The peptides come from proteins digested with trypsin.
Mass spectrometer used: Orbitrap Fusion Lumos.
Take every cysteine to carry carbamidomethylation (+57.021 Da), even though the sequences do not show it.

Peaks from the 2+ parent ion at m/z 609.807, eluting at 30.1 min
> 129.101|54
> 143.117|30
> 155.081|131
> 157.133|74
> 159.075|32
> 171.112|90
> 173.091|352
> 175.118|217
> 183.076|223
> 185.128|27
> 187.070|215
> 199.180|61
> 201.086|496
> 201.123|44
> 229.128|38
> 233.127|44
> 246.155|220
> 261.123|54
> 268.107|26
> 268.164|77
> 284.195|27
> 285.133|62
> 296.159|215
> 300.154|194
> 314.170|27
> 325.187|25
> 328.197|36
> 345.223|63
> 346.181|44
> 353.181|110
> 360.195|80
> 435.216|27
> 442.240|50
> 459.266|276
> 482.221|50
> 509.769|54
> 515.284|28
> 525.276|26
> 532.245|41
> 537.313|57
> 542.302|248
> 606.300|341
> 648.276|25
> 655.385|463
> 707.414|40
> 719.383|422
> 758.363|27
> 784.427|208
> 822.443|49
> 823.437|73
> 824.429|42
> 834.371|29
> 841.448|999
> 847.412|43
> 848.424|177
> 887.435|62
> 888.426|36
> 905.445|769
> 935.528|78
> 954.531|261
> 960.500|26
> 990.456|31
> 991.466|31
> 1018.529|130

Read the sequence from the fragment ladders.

The precursor at m/z 609.807, charge 2+, has a neutral mass of 1217.599 Da.

Reading the y ions from the C-terminus, with water plus a proton (19.018) as the start:
y1 175.118: +156.100 = R
y2 246.155: +71.037 = A
y3 345.223: +99.068 = V
y4 459.266: +114.043 = N
y5 606.300: +147.034 = M(+15.99)
y6 719.383: +113.083 = L/I
y7 848.424: +129.041 = E
y8 905.445: +57.021 = G
y9 1018.529: +113.084 = L/I
Last y -> MH+ (whole peptide): 200.08 = maybe A + E; order not shown

b series from the N-terminal end, starting value H+ (1.007):
b2 201.086: +200.079 = maybe A + E; order not shown
b3 314.170: +113.084 = L/I

From these steps alone: <gap 200.079>LGELM(+15.99)NVAR. L stands for leucine or isoleucine, which have the same mass.

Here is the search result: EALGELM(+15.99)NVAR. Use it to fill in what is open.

200.079 = EA (calculated 200.080)
Peptide mass: 1217.607 Da (calculated).

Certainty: 0.99
Labelled peaks:
m/z 143.117: int(LG-CO)
m/z 157.133: int(AL-CO)
m/z 159.075: int(GE-CO)
m/z 171.112: int(LG)
m/z 173.091: a2
m/z 175.118: y1
m/z 183.076: b2-H2O
m/z 185.128: int(AL)
m/z 187.070: int(GE)
m/z 201.086: b2
m/z 229.128: y2-NH3
m/z 246.155: y2
m/z 296.159: b3-H2O
m/z 300.154: int(LGE)
m/z 314.170: b3
m/z 328.197: y3-NH3
m/z 345.223: y3
m/z 353.181: b4-H2O
m/z 360.195: y6^2+
m/z 442.240: y4-NH3
m/z 459.266: y4
m/z 482.221: b5-H2O
m/z 509.769: y9^2+
m/z 542.302: y5-CH4SO
m/z 606.300: y5
m/z 655.385: y6-CH4SO
m/z 719.383: y6
m/z 784.427: y7-CH4SO
m/z 841.448: y8-CH4SO
m/z 848.424: y7
m/z 887.435: y8-H2O
m/z 888.426: y8-NH3
m/z 905.445: y8
m/z 954.531: y9-CH4SO
m/z 1018.529: y9
Looks chimeric with: FHLDGIPPAPR (2+), giving b2 285.133, y5 537.313, y7 707.414, y8 822.443, y9 935.528